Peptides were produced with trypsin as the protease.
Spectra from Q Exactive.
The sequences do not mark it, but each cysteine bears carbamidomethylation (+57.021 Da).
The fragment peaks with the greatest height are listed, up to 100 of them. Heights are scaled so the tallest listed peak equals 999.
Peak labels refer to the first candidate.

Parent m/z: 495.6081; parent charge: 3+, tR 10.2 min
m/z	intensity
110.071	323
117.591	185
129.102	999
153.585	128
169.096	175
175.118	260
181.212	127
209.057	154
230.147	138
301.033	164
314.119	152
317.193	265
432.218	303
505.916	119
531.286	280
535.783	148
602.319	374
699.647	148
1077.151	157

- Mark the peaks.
  175.118 y1, 317.193 y3, 432.218 y4, 531.286 y5, 602.319 y6, 535.783 y11²⁺, 230.147 b2

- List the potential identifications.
  - TKGKPAATQAVDAAR	99%